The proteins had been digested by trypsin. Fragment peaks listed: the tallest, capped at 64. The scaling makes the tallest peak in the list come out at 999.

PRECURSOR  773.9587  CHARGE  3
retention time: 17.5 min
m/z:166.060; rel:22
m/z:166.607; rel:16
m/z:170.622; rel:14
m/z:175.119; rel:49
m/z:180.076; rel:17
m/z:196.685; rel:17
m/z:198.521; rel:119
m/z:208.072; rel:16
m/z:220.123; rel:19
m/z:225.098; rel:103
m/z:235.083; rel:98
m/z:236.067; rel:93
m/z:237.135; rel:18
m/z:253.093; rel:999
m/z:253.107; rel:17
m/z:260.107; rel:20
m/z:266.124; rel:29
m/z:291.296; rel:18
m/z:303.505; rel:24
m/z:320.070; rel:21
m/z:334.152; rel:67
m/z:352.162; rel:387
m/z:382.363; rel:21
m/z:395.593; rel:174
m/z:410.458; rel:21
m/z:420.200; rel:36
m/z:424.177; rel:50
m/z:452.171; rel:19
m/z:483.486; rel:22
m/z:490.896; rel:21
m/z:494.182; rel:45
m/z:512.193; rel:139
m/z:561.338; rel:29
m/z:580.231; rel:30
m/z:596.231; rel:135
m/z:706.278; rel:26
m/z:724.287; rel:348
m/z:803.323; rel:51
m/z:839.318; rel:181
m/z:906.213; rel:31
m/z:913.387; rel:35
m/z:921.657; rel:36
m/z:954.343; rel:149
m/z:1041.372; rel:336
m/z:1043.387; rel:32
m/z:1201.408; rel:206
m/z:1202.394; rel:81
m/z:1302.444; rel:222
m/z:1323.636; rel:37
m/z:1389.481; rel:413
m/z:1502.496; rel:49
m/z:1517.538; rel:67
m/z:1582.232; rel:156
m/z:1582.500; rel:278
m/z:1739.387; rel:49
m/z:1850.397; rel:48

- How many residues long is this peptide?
  It contains 19 residues.

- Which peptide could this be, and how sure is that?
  {"DHVC(cam)PGHQSTC(cam)SDDQTC(cam)C(cam)R": 0.99}

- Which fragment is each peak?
  y1	175.12
a2	225.10
b2-18	235.08
int HV	237.14
b2	253.09
int VC(cam)	260.11
int HQ	266.12
b3-18	334.15
b3	352.16
int PGHQ	420.20
int C(cam)PGH	452.17
b4-18	494.18
b4	512.19
y4	596.23
y5-18	706.28
y5	724.29
b7	803.32
y6	839.32
b8-18	913.39
y7	954.34
y8	1041.37
y9	1201.41
y10	1302.44
y11	1389.48
y12	1517.54

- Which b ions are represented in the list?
  b2, b3, b4 and b7.